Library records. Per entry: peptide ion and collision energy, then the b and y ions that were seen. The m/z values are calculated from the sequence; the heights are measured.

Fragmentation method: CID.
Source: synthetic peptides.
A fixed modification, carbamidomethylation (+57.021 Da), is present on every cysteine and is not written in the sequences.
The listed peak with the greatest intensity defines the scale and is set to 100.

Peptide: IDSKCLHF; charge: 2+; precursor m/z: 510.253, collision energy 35
(166.086, 12) <y1>; (229.118, 7) <b2>; (303.145, 6) <y2>; (316.150, 1) <b3>; (352.681, 3) <y5^2>; (359.184, 1) <b6^2>; (396.197, 100) <y6^2>; (416.229, 2) <y3>
(427.713, 66) <b7^2>; (444.245, 2) <b4>; (453.711, 26) <y7^2>; (576.260, 11) <y4>; (604.276, 2) <b5>; (704.355, 4) <y5>; (717.360, 4) <b6>; (791.387, 13) <y6>
(854.419, 7) <b7>; (906.414, 6) <y7>

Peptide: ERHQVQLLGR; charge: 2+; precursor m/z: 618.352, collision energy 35
(175.119, 4) <y1>; (232.140, 3) <y2>; (286.151, 9) <b2>; (325.672, 2) <b5^2>; (343.221, 3) <y6^2>; (345.224, 5) <y3>; (389.701, 5) <b6^2>; (407.251, 1) <y7^2>
(423.210, 3) <b3>; (446.243, 8) <b7^2>; (458.309, 8) <y4>; (475.780, 12) <y8^2>; (531.296, 7) <b9^2>; (553.831, 100) <y9^2>; (586.367, 48) <y5>; (650.337, 3) <b5>
(685.436, 9) <y6>; (778.395, 7) <b6>; (813.494, 9) <y7>; (891.480, 10) <b7>; (950.553, 26) <y8>; (1004.564, 4) <b8>; (1061.585, 10) <b9>; (1106.654, 1) <y9>

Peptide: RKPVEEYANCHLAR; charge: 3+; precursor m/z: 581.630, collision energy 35
(175.119, 12) <y1>; (241.166, 6) <b4^2>; (246.156, 21) <y2>; (248.653, 6) <y4^2>; (285.203, 6) <b2>; (328.668, 15) <y5^2>; (359.240, 28) <y3>; (370.208, 13) <b6^2>
(385.690, 31) <y6^2>; (421.208, 18) <y7^2>; (451.740, 25) <b7^2>; (481.325, 21) <b4>; (487.259, 25) <b8^2>; (496.299, 62) <y4>; (502.740, 60) <y8^2>; (544.280, 28) <b9^2>
(567.261, 35) <y9^2>; (610.367, 36) <b5>; (624.296, 21) <b10^2>; (656.330, 46) <y5>; (681.317, 5) <y11^2>; (692.825, 37) <b11^2>; (729.843, 8) <y12^2>; (739.410, 44) <b6>
(749.367, 24) <b12^2>; (770.373, 100) <y6>; (784.886, 52) <b13^2>; (793.891, 17) <y13^2>; (841.410, 48) <y7>; (902.473, 16) <b7>; (973.510, 13) <b8>; (1004.473, 11) <y8>
(1087.553, 7) <b9>; (1133.516, 5) <y9>; (1262.558, 1) <y10>; (1458.679, 1) <y12>

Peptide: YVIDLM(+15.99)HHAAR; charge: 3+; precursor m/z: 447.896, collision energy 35
(159.100, 1) <y3^2>; (175.119, 2) <y1>; (227.630, 2) <y4^2>; (246.156, 3) <y2>; (263.139, 85) <b2>; (296.159, 3) <y5^2>; (317.193, 4) <y3>; (369.677, 10) <y6^2>
(376.223, 6) <b3>; (454.252, 4) <y4>; (483.732, 100) <y8^2>; (491.250, 6) <b4>; (513.247, 2) <b8^2>; (548.766, 1) <b9^2>; (589.809, 35) <y10^2>; (591.311, 4) <y5>
(604.334, 1) <b5>; (738.346, 1) <y6>; (751.370, 1) <b6>; (851.430, 1) <y7>; (888.428, 1) <b7>; (966.457, 1) <y8>

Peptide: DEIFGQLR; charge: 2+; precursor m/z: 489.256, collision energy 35
(175.119, 2) <y1>; (237.145, 1) <y4^2>; (245.077, 51) <b2>; (288.203, 7) <y2>; (310.679, 1) <y5^2>; (358.161, 47) <b3>; (367.221, 12) <y6^2>; (416.262, 4) <y3>
(431.743, 2) <y7^2>; (473.283, 48) <y4>; (505.229, 19) <b4>; (562.251, 2) <b5>; (620.352, 100) <y5>; (690.309, 4) <b6>; (733.436, 40) <y6>; (803.393, 4) <b7>
(862.478, 1) <y7>

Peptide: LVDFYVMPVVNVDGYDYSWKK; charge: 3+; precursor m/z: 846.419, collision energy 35
(275.208, 1) <y2>; (328.187, 5) <b3>; (413.708, 1) <y6^2>; (461.287, 1) <y3>; (475.255, 4) <b4>; (495.240, 1) <y7^2>; (523.751, 2) <y8^2>; (548.319, 1) <y4>
(581.264, 1) <y9^2>; (630.798, 1) <y10^2>; (638.318, 12) <b5>; (687.820, 1) <y11^2>; (711.382, 3) <y5>; (737.354, 10) <y12^2>; (737.387, 10) <b6>; (826.409, 1) <y6>
(835.415, 27) <y14^2>; (868.427, 4) <b7>; (900.935, 51) <y15^2>; (950.469, 71) <y16^2>; (965.480, 1) <b8>; (1046.494, 2) <y8>; (1064.548, 1) <b9>; (1105.535, 23) <y18^2>
(1161.521, 1) <y9>; (1163.617, 100) <b10>; (1196.072, 1) <b20^2>; (1260.589, 1) <y10>; (1277.660, 1) <b11>; (1374.632, 1) <y11>; (1669.822, 1) <y14>

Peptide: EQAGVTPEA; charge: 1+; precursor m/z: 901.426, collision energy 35
(258.108, 2) <b2>; (316.150, 26) <y3>; (329.146, 6) <b3>; (386.167, 1) <b4>; (417.198, 51) <y4>; (485.235, 11) <b5>; (516.266, 1) <y5>; (573.288, 7) <y6>
(586.283, 100) <b6>; (644.325, 26) <y7>; (683.336, 1) <b7>; (772.384, 1) <y8>; (812.378, 26) <b8>

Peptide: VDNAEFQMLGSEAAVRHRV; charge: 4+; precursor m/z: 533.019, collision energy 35
(215.103, 3) <b2>; (246.489, 1) <y6^3>; (270.168, 1) <y7^3>; (274.187, 1) <y2>; (284.177, 1) <y4^2>; (313.182, 1) <y8^3>; (329.146, 1) <b3>; (333.712, 1) <y5^2>
(342.193, 1) <y9^3>; (361.200, 2) <y10^3>; (369.230, 1) <y6^2>; (398.895, 12) <y11^3>; (400.183, 2) <b4>; (404.749, 2) <y7^2>; (411.246, 1) <y3>; (442.575, 10) <y12^3>
(469.270, 8) <y8^2>; (485.261, 8) <y13^3>; (512.786, 16) <y9^2>; (529.225, 1) <b5>; (541.297, 100) <y10^2>; (567.347, 1) <y4>; (577.298, 3) <y15^3>; (597.839, 32) <y11^2>
(600.977, 3) <y16^3>; (619.297, 2) <b17^3>; (663.359, 23) <y12^2>; (666.416, 1) <y5>; (671.330, 6) <b18^3>; (676.294, 13) <b6>; (677.334, 8) <y18^3>; (727.388, 3) <y13^2>
(737.453, 1) <y6>; (800.922, 1) <y14^2>; (804.352, 13) <b7>; (808.490, 1) <y7>; (865.444, 1) <y15^2>; (928.441, 1) <b17^2>; (935.393, 24) <b8>; (937.533, 4) <y8>
(1006.492, 1) <b18^2>; (1048.477, 1) <b9>; (1081.586, 1) <y10>; (1105.498, 1) <b10>

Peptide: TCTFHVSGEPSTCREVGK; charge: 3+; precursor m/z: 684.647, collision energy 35
(204.134, 2) <y2>; (262.086, 11) <b2>; (294.677, 2) <y5^2>; (303.203, 6) <y3>; (324.134, 2) <b5^2>; (363.133, 8) <b3>; (374.692, 3) <y6^2>; (417.184, 1) <b7^2>
(425.216, 7) <y7^2>; (432.245, 2) <y4>; (510.202, 8) <b4>; (510.216, 8) <b9^2>; (517.258, 100) <y9^2>; (558.743, 3) <b10^2>; (588.346, 2) <y5>; (602.259, 8) <b11^2>
(610.290, 24) <y11^2>; (647.261, 17) <b5>; (652.782, 34) <b12^2>; (653.806, 54) <y12^2>; (703.341, 29) <y13^2>; (746.329, 15) <b6>; (748.377, 10) <y6>; (771.870, 49) <y14^2>
(833.361, 5) <b7>; (845.404, 37) <y15^2>; (849.425, 8) <y7>; (875.370, 28) <b15^2>; (890.383, 3) <b8>; (895.928, 90) <y16^2>; (924.904, 14) <b16^2>; (936.457, 4) <y8>
(953.415, 8) <b17^2>; (1019.425, 38) <b9>; (1033.510, 11) <y9>; (1116.478, 1) <b10>; (1162.552, 1) <y10>; (1203.510, 2) <b11>; (1306.606, 4) <y12>; (1405.674, 1) <y13>
(1464.588, 1) <b13>

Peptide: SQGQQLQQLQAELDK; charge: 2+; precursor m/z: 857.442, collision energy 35
(262.140, 7) <y2>; (273.119, 1) <b3>; (375.224, 26) <y3>; (401.178, 8) <b4>; (504.266, 32) <y4>; (529.237, 12) <b5>; (575.304, 72) <y5>; (593.327, 1) <y10^2>
(642.321, 20) <b6>; (657.357, 8) <y11^2>; (703.362, 58) <y6>; (721.386, 13) <y12^2>; (749.897, 60) <y13^2>; (770.379, 20) <b7>; (813.926, 3) <y14^2>; (816.446, 65) <y7>
(898.438, 16) <b8>; (944.505, 65) <y8>; (1011.522, 30) <b9>; (1072.563, 100) <y9>; (1139.580, 31) <b10>; (1185.647, 50) <y10>; (1210.617, 18) <b11>; (1313.706, 34) <y11>
(1339.660, 24) <b12>; (1441.765, 2) <y12>; (1452.744, 12) <b13>; (1498.786, 17) <y13>; (1567.771, 14) <b14>